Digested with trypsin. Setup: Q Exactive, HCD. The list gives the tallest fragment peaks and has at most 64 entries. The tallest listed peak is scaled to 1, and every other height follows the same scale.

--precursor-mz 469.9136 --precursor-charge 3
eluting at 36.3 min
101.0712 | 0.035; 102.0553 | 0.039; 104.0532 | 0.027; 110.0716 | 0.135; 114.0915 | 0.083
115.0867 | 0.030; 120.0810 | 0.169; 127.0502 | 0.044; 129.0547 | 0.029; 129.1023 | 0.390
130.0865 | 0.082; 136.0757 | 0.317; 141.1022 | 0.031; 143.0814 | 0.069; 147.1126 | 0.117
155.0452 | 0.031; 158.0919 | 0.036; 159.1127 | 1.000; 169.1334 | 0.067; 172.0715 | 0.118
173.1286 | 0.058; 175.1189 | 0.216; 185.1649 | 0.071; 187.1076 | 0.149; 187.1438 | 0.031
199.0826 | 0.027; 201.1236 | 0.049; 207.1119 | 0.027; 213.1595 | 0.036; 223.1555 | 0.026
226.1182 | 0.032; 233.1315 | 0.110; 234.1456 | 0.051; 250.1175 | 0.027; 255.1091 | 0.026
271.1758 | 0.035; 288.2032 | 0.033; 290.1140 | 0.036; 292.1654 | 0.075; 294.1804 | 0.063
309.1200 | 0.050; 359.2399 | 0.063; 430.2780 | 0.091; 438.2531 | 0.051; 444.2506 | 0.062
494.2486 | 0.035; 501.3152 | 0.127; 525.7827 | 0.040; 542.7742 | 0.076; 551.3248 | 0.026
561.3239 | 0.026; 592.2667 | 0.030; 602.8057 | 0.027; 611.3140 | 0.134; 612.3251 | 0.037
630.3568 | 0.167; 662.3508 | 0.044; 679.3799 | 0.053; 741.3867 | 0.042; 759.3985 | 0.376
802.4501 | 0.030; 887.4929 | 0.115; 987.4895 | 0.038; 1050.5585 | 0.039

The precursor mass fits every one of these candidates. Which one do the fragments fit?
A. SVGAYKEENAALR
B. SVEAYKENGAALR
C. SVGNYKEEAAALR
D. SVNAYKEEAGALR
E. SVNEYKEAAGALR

Answer: C (SVGNYKEEAAALR).

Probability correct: 0.99
Peak assignments: {"Imm-E": 102.0553, "int(AA-CO)": 115.0867, "Imm-Y": 136.0757, "int(AA)": 143.0814, "y1-NH3": 158.0919, "a2": 159.1127, "int(GN)": 172.0715, "y1": 175.1189, "b2": 187.1076, "b3-H2O": 226.1182, "y2-NH3": 271.1758, "y2": 288.2032, "int(YK)": 292.1654, "y3": 359.2399, "y4": 430.2780, "y8 2+": 444.2506, "y5": 501.3152, "y9 2+": 525.7827, "y11-NH3 2+": 602.8057, "y11 2+": 611.3140, "y6": 630.3568, "y7-H2O": 741.3867, "y7": 759.3985, "y8": 887.4929, "y9": 1050.5585}